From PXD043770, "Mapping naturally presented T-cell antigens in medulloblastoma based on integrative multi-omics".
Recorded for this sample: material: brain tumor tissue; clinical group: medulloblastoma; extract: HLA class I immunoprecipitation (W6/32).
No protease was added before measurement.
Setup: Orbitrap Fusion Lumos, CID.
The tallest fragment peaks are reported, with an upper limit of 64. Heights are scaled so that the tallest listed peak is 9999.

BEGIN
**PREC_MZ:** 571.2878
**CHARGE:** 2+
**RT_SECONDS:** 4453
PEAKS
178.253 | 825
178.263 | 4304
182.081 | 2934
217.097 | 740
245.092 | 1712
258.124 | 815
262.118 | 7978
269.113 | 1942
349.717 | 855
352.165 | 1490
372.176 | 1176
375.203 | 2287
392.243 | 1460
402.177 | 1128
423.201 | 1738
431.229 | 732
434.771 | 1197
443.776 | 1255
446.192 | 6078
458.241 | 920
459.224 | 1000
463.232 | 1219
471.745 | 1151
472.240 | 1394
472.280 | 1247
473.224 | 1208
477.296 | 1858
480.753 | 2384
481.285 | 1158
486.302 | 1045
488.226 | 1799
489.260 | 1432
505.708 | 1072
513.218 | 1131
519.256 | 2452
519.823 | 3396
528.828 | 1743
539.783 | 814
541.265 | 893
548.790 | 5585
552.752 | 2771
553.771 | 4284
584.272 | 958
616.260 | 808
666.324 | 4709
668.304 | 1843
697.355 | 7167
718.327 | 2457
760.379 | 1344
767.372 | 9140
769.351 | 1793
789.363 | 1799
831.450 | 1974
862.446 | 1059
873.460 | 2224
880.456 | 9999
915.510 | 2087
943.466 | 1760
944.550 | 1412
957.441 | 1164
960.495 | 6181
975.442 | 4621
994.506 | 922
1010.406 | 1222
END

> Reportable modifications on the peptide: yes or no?
No modification to report.

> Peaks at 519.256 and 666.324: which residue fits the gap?
A gap of 147.068 fits phenylalanine (F), residue mass 147.068.

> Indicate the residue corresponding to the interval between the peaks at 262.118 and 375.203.
The peaks are 113.085 apart, matching leucine or isoleucine (L/I) with residue mass 113.084.

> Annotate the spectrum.
y7 = 880.456, y6 = 767.372, b2 = 262.118, b8 = 960.495, y5 = 666.324, y1 = 182.081, y4 = 519.256, b8^2 = 480.753, b3 = 375.203, b7 = 873.460, y2 = 269.113, b8-17 = 943.466, b2-17 = 245.092, b8-17^2 = 472.240, b6 = 760.379, b6-17^2 = 372.176, b8-18^2 = 471.745, y7-18 = 862.446, b4-17 = 459.224, y8 = 994.506, b4-18 = 458.241

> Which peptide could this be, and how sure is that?
FNLTFHLSY (confidence 0.99)
Probably mixed in: EEITTGSAWF, charge 2, m/z 570.76; its peaks: y2 = 352.165, y3 = 423.201, b4 = 473.224, y6 = 668.304, b7 = 718.327, y7 = 769.351, b8 = 789.363, b9 = 975.442